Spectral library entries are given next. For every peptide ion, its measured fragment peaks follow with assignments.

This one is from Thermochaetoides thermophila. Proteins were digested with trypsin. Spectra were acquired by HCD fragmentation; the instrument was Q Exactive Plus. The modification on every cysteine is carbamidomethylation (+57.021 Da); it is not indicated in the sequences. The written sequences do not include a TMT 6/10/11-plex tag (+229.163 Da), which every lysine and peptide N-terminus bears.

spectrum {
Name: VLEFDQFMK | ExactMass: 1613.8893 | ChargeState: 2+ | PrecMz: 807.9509
No.;m/z;norm. int.;Annotation
1;110.071;0.04;
2;120.080;0.06;immonium F
3;158.135;0.02;
4;159.091;0.02;
5;161.973;0.02;
6;162.085;0.02;
7;173.149;0.03;
8;173.466;0.18;
9;176.159;0.11;
10;188.159;0.06;
11;230.170;1.00;intact tag
12;243.134;0.03;LE internal
13;248.180;0.08;
14;301.243;0.34;a1
15;313.242;0.02;
16;328.254;0.02;
17;329.238;0.63;b1
18;376.274;0.43;y1
19;377.239;0.02;
20;391.160;0.04;FDQ internal
21;414.327;0.05;a2
22;442.321;0.28;b2
23;477.324;0.03;
24;507.315;0.24;y2
25;543.370;0.11;a3
26;571.364;0.44;b3
27;606.365;0.04;
28;646.341;0.03;
29;654.384;0.24;y3
30;690.438;0.04;a4
31;718.433;0.15;b4
32;730.393;0.02;
33;735.458;0.03;
34;764.432;0.03;y4-H2O
35;765.416;0.11;y4-NH3
36;782.442;0.53;y4
37;792.947;0.05;
38;798.944;0.06;precursor-H2O²⁺
39;799.441;0.13;precursor-NH3²⁺
40;833.459;0.68;b5
41;850.485;0.03;
42;880.449;0.03;y5-NH3
43;897.469;0.20;y5
44;933.526;0.06;a6
45;961.518;0.27;b6
46;977.581;0.03;
47;1044.536;0.31;y6
48;1080.595;0.06;a7
49;1108.584;0.21;b7
50;1129.533;0.03;
51;1155.577;0.03;y7-H2O
52;1173.578;0.23;y7
53;1239.625;0.09;b8
54;1240.627;0.10;b8+i
55;1257.639;0.06;
56;1269.654;0.02;
57;1286.663;0.40;y8
58;1298.646;0.02;
59;1300.643;0.02;
60;1385.728;0.12;
61;1439.747;0.08;
62;1440.751;0.09;
63;1456.767;0.28;
64;1457.767;0.79;
}
Probability: 99%